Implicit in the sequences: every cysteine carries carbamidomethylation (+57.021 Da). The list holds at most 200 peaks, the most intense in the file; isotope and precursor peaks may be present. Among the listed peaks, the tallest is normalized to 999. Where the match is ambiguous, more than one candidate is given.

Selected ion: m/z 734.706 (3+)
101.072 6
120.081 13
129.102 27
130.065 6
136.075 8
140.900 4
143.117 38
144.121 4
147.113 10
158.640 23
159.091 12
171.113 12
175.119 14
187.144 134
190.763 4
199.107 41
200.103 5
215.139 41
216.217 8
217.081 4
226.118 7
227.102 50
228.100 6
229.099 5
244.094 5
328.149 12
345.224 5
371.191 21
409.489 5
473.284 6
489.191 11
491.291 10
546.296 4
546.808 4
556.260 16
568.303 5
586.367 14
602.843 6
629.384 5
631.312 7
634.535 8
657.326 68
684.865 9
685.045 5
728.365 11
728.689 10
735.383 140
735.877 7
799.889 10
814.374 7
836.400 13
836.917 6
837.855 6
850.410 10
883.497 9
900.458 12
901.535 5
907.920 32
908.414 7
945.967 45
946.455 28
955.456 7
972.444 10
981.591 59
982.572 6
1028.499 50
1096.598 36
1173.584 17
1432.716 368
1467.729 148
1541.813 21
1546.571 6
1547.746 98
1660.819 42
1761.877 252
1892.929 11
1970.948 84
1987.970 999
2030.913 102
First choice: TLPETLDPAEYNISPETRR
P(correct): 90%
Other possibilities: none found
PTMs: none
Calculated mass: 2201.0964 Da
Backbone bonds with an ion: 7 of 18
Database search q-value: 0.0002
Protein match: NADH dehydrogenase [ubiquinone] 1 beta subcomplex subunit 4 (NDUFB4, O95168)
Species: Homo sapiens
Observed mass: 2201.096 Da
Assigned peaks: 175.119 is y1, 1432.716 is y12, 1547.746 is y13, 1660.819 is y14, 1761.877 is y15, 945.967 is y16^2+, 1987.970 is y17, 215.139 is b2, 728.365 is y6-NH3, 1970.948 is y17-NH3, 187.144 is a2, 199.107 is int. PE-CO, 227.102 is int. PE, 328.149 is int. PET, 556.260 is int. PETLD, 136.075 is imm(Y)

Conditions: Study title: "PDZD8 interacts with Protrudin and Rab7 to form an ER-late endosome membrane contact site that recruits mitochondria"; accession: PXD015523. The analysed material came from Homo sapiens. Experimental condition: strain: HCT116; material: cells; treatment: DSP crosslinking; extract: immunoprecipitation, on-bead tryptic digest. The peptides result from digestion with trypsin. Acquisition was done on Q Exactive Plus. The peak lists were processed by MaxQuant, which moves fragments of known charge to their 1+ m/z.